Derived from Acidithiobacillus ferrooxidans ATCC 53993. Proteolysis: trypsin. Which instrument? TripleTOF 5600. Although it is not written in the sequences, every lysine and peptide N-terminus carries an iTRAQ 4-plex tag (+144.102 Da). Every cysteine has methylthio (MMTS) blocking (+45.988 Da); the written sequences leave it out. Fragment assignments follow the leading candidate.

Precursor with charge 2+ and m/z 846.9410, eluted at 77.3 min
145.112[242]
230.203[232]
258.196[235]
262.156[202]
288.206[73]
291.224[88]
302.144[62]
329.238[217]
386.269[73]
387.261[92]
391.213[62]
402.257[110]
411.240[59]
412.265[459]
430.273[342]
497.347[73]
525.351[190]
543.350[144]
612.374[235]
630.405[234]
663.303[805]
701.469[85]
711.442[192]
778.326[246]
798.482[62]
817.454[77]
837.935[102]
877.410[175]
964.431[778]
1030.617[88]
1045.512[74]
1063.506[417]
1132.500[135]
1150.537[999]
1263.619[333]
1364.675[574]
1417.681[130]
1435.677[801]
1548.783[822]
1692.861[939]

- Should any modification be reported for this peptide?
  No modification to report.

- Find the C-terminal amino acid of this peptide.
  Arginine (R).

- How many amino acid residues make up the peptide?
  Residue count: 15.

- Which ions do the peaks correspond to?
  1150.537 (y11) | 663.303 (y6) | 1435.677 (y14) | 964.431 (y9) | 1364.675 (y13) | 412.265 (b3-H2O) | 1063.506 (y10) | 430.273 (b3) | 1263.619 (y12) | 778.326 (y7) | 258.196 (b1) | 612.374 (b5-H2O) | 630.405 (b5) | 262.156 (y2) | 711.442 (b6-H2O) | 525.351 (b4-H2O) | 877.410 (y8) | 1417.681 (y14-H2O) | 837.935 (prec-H2O++) | 798.482 (b7-H2O)

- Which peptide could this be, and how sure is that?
  IATLSVSVDGQSESR, probability 0.99

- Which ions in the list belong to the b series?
  b1, b3 and b5.